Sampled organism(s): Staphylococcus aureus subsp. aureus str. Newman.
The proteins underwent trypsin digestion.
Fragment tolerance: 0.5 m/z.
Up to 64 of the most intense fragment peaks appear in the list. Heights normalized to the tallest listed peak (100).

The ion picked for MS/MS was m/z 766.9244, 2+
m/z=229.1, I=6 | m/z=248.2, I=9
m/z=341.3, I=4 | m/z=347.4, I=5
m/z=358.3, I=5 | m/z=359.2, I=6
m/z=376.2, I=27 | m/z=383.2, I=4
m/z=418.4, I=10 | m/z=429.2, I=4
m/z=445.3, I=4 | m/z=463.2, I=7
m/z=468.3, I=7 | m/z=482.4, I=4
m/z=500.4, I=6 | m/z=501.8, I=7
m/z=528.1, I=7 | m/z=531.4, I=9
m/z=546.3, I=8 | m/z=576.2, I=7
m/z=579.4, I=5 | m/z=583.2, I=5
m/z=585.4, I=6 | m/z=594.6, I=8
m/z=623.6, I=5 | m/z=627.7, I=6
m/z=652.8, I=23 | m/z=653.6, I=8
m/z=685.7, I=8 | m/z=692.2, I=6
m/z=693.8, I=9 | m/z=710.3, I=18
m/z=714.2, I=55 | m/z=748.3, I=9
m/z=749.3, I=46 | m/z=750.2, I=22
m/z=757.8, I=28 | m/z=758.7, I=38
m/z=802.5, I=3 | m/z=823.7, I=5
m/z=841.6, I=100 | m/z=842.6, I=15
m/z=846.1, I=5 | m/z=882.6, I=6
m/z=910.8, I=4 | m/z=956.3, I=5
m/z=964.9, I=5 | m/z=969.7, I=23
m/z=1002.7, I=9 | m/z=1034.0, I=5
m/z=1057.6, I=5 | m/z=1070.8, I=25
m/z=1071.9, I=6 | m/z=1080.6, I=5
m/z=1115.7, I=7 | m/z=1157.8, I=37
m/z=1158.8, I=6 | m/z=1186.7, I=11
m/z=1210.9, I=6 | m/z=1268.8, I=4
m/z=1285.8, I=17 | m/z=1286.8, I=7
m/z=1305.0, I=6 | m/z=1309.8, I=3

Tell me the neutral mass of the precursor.
Mass (neutral) 1531.834 Da, computed as (m/z − 1.00728) × 2.

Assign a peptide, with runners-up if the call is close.
NNFSTKPNVIAVTK
Estimated probability: 99%

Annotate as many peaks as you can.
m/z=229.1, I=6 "b2" | m/z=248.2, I=9 "y2"
m/z=341.3, I=4 "?" | m/z=347.4, I=5 "y3"
m/z=358.3, I=5 "b3-H2O" | m/z=359.2, I=6 "b3-NH3"
m/z=376.2, I=27 "b3" | m/z=383.2, I=4 "?"
m/z=418.4, I=10 "y4" | m/z=429.2, I=4 "?"
m/z=445.3, I=4 "b4-H2O" | m/z=463.2, I=7 "b4"
m/z=468.3, I=7 "?" | m/z=482.4, I=4 "?"
m/z=500.4, I=6 "?" | m/z=501.8, I=7 "?"
m/z=528.1, I=7 "?" | m/z=531.4, I=9 "y5"
m/z=546.3, I=8 "b5-H2O" | m/z=576.2, I=7 "?"
m/z=579.4, I=5 "?" | m/z=583.2, I=5 "?"
m/z=585.4, I=6 "?" | m/z=594.6, I=8 "?"
m/z=623.6, I=5 "?" | m/z=627.7, I=6 "?"
m/z=652.8, I=23 "y12²⁺" | m/z=653.6, I=8 "?"
m/z=685.7, I=8 "?" | m/z=692.2, I=6 "?"
m/z=693.8, I=9 "?" | m/z=710.3, I=18 "y13²⁺"
m/z=714.2, I=55 "?" | m/z=748.3, I=9 "?"
m/z=749.3, I=46 "?" | m/z=750.2, I=22 "?"
m/z=757.8, I=28 "precursor-H2O²⁺" | m/z=758.7, I=38 "?"
m/z=802.5, I=3 "?" | m/z=823.7, I=5 "?"
m/z=841.6, I=100 "y8" | m/z=842.6, I=15 "y8 M+1"
m/z=846.1, I=5 "?" | m/z=882.6, I=6 "?"
m/z=910.8, I=4 "?" | m/z=956.3, I=5 "?"
m/z=964.9, I=5 "?" | m/z=969.7, I=23 "y9"
m/z=1002.7, I=9 "b9" | m/z=1034.0, I=5 "?"
m/z=1057.6, I=5 "?" | m/z=1070.8, I=25 "y10"
m/z=1071.9, I=6 "y10 M+1" | m/z=1080.6, I=5 "?"
m/z=1115.7, I=7 "b10" | m/z=1157.8, I=37 "y11"
m/z=1158.8, I=6 "y11 M+1" | m/z=1186.7, I=11 "b11"
m/z=1210.9, I=6 "?" | m/z=1268.8, I=4 "b12-NH3"
m/z=1285.8, I=17 "b12" | m/z=1286.8, I=7 "?"
m/z=1305.0, I=6 "y12" | m/z=1309.8, I=3 "?"

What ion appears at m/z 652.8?
You are looking at y12²⁺ at m/z 652.8, which corresponds to the last 12 residues (FSTKPNVIAVTK), charge 2+.